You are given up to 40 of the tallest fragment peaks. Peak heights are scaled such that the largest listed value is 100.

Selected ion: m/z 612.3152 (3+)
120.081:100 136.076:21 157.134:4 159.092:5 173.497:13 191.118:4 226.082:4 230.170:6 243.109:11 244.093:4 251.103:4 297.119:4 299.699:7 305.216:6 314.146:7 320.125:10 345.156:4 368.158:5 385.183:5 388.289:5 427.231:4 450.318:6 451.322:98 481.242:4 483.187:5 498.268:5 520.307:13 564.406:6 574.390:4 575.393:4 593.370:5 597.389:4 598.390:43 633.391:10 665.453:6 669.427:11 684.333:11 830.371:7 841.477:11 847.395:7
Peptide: LANQAADYFGDAFK(tmtpro)
Estimated confidence: 0.99
Other possibilities: -
Molecular formula: C78[13C]7H124N18[15N]2O25; Error: +0.9 ppm; Explained intensity: 77%; Backbone bonds with an ion: 8 of 13; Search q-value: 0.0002; Order taken from the database: L1-Q4, A6-D7, G10-D11
What each peak is: immonium F (120.081), immonium Y (136.076), a2 (157.134), int NQ (243.109), int GDA (244.093), y2^2 (299.699), intact tag (305.216), int ANQ (314.146), int FGD (320.125), int ANQA (385.183), b4 (427.231), y1 (451.322), b5-NH3 (481.242), int DYFG (483.187), b5 (498.268), y2 (598.390), y3 (669.427), b7 (684.333), b8-NH3 (830.371), y5 (841.477), b8 (847.395)

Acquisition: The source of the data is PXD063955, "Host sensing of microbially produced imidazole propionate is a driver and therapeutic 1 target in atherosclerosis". Sample species: Mus musculus. Digestion was done with trypsin. The fragmentation method was HCD, and the measurements were made on Orbitrap Fusion.